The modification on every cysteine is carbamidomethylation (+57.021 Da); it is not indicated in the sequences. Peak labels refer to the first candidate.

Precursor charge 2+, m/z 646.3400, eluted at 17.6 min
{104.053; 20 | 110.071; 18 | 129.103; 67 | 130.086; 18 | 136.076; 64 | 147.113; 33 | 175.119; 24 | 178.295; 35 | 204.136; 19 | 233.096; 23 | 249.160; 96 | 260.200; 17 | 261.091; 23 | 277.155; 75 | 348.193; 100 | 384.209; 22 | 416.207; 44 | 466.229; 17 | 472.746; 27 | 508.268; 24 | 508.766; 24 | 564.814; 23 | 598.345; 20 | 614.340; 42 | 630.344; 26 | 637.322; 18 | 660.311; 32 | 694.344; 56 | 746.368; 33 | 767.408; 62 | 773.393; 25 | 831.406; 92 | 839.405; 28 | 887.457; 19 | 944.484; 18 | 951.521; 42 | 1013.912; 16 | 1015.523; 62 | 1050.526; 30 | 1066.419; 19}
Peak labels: {"348.193": "b3", "249.160": "a2", "831.406": "y7", "277.155": "b2", "129.103": "y1-H2O", "136.076": "imm. Y", "767.408": "y7-CH4SO", "1015.523": "y9", "694.344": "y6", "416.207": "y7++", "614.340": "precursor-CH4SO++", "147.113": "y1", "472.746": "y8++", "630.344": "y6-CH4SO", "508.766": "y9++ isotope", "508.268": "y9++", "564.814": "y10++", "384.209": "y7-CH4SO++", "598.345": "b5", "104.053": "imm. M", "637.322": "y5", "944.484": "y8", "130.086": "y1-NH3", "110.071": "imm. H", "466.229": "b8++", "260.200": "y2"}
Sequence: YLAIHGM(ox)ETLK
Probability: 0.99
Alternatives: none found
Chemical formula: C58H94N14O17S
Monoisotopic mass: 1290.6642 Da
Intensity explained: 75%
Cleavages seen: 9 of 10
Protein's organism: Homo sapiens
Neutral mass: 1290.665 Da

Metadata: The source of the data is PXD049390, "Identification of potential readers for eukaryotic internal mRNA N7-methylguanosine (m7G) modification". Sample source (organism): Homo sapiens. Experimental condition: strain: HepG2; material: cell lysate; extract: biotinylated RNA probe streptavidin pull-down; fraction: gel band 05. Digestion enzyme: trypsin. Measured on Orbitrap Fusion Lumos.